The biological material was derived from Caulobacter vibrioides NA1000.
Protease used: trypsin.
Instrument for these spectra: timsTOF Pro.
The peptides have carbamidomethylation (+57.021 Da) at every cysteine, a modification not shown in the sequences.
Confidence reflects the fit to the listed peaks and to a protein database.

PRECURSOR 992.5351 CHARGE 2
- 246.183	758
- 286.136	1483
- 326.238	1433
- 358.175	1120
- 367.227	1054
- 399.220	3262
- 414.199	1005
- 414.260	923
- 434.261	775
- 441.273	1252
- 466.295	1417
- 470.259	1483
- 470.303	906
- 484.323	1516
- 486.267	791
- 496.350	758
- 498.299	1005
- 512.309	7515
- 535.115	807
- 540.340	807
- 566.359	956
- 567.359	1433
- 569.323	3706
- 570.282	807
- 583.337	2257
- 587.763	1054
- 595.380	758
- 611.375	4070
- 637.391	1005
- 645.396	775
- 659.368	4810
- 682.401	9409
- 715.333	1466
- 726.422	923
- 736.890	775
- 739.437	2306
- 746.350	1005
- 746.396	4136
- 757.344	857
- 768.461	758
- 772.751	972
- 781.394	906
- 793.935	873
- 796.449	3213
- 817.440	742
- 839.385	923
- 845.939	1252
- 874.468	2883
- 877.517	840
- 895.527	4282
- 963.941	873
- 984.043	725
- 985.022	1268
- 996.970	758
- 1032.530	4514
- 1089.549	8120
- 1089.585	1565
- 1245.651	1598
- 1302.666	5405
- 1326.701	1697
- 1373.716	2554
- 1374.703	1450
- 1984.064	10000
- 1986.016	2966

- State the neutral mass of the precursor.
  1983.056 Da, i.e. (m/z − 1.00728) × 2.

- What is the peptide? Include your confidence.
  ADVILVAGGVGGTGASPQTSVK 0.99

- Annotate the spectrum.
  246.183 -> y2, 434.261 -> y4, 659.368 -> y6, 746.396 -> y7, 817.440 -> y8, 874.468 -> y9, 1032.530 -> y11, 1089.549 -> y12, 1245.651 -> y14, 1302.666 -> y15, 1373.716 -> y16, 736.890 -> y17++, 286.136 -> b3, 399.220 -> b4, 512.309 -> b5, 611.375 -> b6, 682.401 -> b7, 739.437 -> b8, 796.449 -> b9, 895.527 -> b10, 877.517 -> b10-H2O, 768.461 -> a9, 984.043 -> parent-NH3++, 1984.064 -> parent, 414.199 -> SPQT internal, 441.273 -> DVIL internal

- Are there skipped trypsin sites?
  None present.

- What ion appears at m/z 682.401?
  You are looking at b7 at m/z 682.401, which corresponds to the first 7 residues (ADVILVA), charge 1+.